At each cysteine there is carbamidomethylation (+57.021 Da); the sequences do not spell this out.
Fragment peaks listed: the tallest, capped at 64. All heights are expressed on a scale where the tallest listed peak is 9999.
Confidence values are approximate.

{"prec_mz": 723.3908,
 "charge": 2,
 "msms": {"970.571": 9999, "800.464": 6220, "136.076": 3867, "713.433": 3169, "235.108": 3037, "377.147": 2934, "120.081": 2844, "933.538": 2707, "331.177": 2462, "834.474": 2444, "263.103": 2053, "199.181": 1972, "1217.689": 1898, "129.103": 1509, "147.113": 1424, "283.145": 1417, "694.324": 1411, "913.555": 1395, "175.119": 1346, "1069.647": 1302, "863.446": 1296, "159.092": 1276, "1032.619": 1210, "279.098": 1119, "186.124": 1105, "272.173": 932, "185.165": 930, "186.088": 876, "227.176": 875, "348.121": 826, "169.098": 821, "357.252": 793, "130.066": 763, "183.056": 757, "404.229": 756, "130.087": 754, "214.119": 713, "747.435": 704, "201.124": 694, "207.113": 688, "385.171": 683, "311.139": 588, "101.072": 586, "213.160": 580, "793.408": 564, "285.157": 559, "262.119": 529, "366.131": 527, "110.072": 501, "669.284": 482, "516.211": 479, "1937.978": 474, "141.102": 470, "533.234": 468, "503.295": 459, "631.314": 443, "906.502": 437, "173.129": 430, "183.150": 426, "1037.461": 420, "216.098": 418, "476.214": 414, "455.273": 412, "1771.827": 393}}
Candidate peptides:
- DFNVGISPLVQTR: confident
Modified residues: none
Elemental formula: C64H104N18O20
Share of listed intensity explained: 50%
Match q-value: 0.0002
Protein: Signal peptidase complex subunit 3 (Tb05.1P6.520, Q57ZR2)
Residues: 45-57
Taxon: Trypanosoma brucei
Observed mass: 1444.767 Da
Order taken from the database: D1-F2, P8-L9, Q11-T12
Identified fragments:
mz,ion
175.119,y1
404.229,y3
503.295,y4
713.433,y6
800.464,y7
913.555,y8
970.571,y9
1069.647,y10
263.103,b2
377.147,b3
476.214,b4
533.234,b5
516.211,b5-NH3
235.108,a2
173.129,internal-IS-CO
185.165,internal-LV-CO
186.124,internal-NV-CO
201.124,internal-IS
213.160,internal-LV
214.119,internal-NV
262.119,internal-FN
101.072,imm Q
120.081,imm F

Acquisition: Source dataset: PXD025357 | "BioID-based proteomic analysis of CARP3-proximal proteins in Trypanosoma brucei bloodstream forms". Sample organism: Trypanosoma brucei. Proteolytic enzyme: trypsin. MS/MS acquired on Q Exactive. The peak lists were processed by MaxQuant, which moves fragments of known charge to their 1+ m/z.